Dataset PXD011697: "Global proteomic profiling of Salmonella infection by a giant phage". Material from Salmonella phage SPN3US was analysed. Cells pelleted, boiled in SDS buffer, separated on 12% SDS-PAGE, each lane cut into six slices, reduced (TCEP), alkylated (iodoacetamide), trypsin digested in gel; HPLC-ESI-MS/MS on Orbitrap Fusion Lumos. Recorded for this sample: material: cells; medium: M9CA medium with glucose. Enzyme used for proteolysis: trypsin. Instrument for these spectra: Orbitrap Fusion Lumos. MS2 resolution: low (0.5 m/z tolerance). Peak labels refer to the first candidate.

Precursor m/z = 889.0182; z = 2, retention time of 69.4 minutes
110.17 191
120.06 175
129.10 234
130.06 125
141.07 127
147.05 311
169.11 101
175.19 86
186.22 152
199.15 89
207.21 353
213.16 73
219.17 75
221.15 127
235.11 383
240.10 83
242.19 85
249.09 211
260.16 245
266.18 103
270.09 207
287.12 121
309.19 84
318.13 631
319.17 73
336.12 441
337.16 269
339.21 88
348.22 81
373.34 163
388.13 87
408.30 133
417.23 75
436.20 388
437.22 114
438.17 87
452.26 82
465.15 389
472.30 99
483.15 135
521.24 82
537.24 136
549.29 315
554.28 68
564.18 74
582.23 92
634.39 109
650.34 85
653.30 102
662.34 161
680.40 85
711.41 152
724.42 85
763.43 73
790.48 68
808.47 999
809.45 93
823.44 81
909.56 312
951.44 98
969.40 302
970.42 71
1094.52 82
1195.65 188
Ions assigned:
- 147.05: y1
- 260.16: y2
- 373.34: y3
- 472.30: y4
- 711.41: y7
- 808.47: y8
- 909.56: y9
- 1094.52: y10
- 1195.65: y11
- 235.11: b2
- 336.12: b3
- 483.15: b4
- 582.23: b5
- 969.40: b8
- 653.30: b12++
- 129.10: y1-H2O
- 242.19: y2-H2O
- 790.48: y8-H2O
- 318.13: b3-H2O
- 465.15: b4-H2O
- 564.18: b5-H2O
- 951.44: b8-H2O
- 207.21: a2
- 554.28: a5
- 120.06: imm F
- 809.45: y8 iso1
- 970.42: b8 iso1
Candidate peptides:
- SFTFVTK[+57.0215]TPPAAVLLK (90%)
Modifications: carbamidomethylation on K7; Theoretical neutral mass: 1776.0186 Da; Error: +1.9 ppm; Explained intensity: 58%; Bond coverage: 12 of 15; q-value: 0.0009